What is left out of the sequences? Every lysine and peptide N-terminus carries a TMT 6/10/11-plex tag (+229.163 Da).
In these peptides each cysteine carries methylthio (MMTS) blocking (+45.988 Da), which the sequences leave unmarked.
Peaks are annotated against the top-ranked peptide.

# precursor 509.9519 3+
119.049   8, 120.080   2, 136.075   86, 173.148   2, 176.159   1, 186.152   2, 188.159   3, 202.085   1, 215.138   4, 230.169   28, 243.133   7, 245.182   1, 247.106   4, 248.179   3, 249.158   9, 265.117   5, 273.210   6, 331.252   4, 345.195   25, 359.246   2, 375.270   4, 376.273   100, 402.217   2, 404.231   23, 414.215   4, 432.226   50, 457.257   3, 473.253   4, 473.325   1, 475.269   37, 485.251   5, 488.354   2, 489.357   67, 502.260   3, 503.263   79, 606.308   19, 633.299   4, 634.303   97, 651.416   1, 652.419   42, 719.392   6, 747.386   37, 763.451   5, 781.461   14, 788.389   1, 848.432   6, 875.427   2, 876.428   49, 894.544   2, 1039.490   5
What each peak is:
y1+ +K: 376.27
y2+ +L: 489.36
y2++: 245.18
y3+ +Y: 652.42
y4+ +E: 781.46
y5+ +L: 894.54
b1+ +D: 345.20
b2+ +S: 432.23
b3+ +A: 503.26
b4+ +M: 634.30
b5+ +L: 747.39
b6+ +E: 876.43
b7+ +Y: 1039.49
y1-NH3+: 359.25
y4-H2O+: 763.45
b2-H2O+: 414.22
b3-H2O+: 485.25
a2+: 404.23
a3+: 475.27
a4+: 606.31
a5+: 719.39
a6+: 848.43
internal LE-CO: 215.14
internal LE: 243.13
imm(Y): 136.08
tag ion: 230.17
Best candidate: DSAMLEYLK
Chance of being right: 99%
Theoretical neutral mass: 1526.8420 Da; Share of listed intensity explained: 91%; Neutral mass: 1526.834 Da; Order not fixed by the main ion series: none

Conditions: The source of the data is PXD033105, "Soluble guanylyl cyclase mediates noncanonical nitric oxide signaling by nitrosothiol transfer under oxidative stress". Species listed for the study: Mus musculus and Rattus norvegicus. The peptides come from proteins digested with trypsin. The measurements were made on Q Exactive HF.